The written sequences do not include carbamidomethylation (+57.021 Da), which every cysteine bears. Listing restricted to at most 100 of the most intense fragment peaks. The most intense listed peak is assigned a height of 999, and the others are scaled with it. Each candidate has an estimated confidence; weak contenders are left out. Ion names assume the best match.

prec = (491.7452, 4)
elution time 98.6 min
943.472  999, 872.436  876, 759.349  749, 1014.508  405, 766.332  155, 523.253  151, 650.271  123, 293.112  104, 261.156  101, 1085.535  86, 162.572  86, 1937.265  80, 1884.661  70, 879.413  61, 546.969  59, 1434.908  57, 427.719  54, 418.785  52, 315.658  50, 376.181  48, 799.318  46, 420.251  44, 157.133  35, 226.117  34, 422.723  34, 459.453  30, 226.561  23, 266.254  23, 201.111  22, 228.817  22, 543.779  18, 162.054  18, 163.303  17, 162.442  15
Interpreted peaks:
261.156 y2 +NK
376.181 y3 +D
523.253 y4 +F
766.332 y6 +NE
879.413 y7 +L
315.658 b7^2
759.349 b8 +E
872.436 b9 +L
943.472 b10 +A
1014.508 b11 +A
1085.535 b12 +A
427.719 b9-18^2
Top hit: HGHAGIGELAAALNEFDNK
Est. probability: 0.99
Molecular formula: C85H130N26O28
Theoretical neutral mass: 1962.9548 Da
Share of listed intensity explained: 79%
Backbone bonds with an ion: 10 of 18
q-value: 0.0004
Source protein: Catenin alpha-2 (ctnna2, A0A6P6Q9Q2)
Residues the ladder does not order: H1-G7, N14-E15, N18-K19

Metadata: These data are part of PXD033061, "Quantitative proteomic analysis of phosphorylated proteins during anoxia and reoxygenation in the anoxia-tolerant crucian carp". Sample organism: Carassius carassius. Experimental condition: material: brain; extract: phosphopeptides (TiO2 enrichment). The digestion used trypsin. The instrument was Q Exactive.